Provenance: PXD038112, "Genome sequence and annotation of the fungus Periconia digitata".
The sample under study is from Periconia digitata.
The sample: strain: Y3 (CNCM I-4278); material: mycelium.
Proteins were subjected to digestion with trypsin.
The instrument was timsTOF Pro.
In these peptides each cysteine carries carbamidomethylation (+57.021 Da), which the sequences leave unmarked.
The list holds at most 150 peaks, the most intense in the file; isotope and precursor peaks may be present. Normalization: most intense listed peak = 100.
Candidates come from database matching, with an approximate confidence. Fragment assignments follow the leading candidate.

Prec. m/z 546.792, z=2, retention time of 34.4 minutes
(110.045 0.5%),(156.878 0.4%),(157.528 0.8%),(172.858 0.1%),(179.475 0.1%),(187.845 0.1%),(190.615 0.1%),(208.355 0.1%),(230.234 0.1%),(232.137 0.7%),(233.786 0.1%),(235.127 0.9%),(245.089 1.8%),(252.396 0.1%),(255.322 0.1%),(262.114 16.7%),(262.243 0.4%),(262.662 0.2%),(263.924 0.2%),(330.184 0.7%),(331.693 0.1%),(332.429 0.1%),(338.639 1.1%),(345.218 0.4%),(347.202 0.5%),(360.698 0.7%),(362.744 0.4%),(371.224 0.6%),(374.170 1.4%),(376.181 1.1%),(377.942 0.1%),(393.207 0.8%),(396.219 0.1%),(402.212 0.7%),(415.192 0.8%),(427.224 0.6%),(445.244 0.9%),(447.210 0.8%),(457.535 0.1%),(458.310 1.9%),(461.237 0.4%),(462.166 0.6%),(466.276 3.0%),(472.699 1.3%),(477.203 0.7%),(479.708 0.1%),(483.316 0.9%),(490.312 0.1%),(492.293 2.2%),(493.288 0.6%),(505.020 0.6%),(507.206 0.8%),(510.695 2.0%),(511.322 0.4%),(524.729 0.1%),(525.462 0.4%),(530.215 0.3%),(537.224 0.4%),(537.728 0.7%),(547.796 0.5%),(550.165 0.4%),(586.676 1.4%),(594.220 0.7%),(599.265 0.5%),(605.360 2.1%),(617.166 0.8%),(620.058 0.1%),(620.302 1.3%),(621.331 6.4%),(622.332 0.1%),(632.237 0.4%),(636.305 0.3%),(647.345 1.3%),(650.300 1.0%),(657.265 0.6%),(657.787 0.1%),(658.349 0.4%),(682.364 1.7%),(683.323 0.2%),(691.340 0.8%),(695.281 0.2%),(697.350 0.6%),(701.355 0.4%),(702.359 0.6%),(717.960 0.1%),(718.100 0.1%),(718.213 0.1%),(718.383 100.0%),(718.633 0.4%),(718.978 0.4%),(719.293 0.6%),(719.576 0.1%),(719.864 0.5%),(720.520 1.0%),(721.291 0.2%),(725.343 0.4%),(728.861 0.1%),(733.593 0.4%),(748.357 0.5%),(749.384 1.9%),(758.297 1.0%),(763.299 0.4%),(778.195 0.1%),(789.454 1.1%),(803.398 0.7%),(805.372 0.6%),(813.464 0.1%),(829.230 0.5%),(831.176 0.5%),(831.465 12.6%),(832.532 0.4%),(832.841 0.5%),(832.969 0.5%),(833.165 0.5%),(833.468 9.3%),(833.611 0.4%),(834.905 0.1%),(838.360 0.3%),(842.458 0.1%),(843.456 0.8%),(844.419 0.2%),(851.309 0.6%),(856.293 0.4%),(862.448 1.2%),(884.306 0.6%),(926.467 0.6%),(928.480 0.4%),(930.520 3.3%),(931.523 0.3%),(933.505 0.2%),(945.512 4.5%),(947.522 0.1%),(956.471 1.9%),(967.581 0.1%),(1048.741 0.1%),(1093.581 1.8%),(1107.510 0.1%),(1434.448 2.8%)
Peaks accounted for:
m/z 232.137: y2
m/z 345.218: y3
m/z 492.293: y4
m/z 621.331: y5
m/z 718.383: y6
m/z 831.465: y7
m/z 945.512: y8
m/z 262.114: b2
m/z 748.357: b6
m/z 701.355: y6-17
m/z 813.464: y7-18
m/z 928.480: y8-17
m/z 245.089: b2-17
m/z 844.419: b7-17
m/z 347.202: a3
m/z 374.170: int PEF
m/z 622.332: y5 iso1
Best hit: FNIPEFIGR
Probability: 0.99
Modified residues: none
Monoisotopic mass: 1091.5764 Da
Share of listed intensity explained: 64%
Backbone bonds with an ion: 7 of 8
Neutral mass: 1091.569 Da
Order taken from the database: G8-R9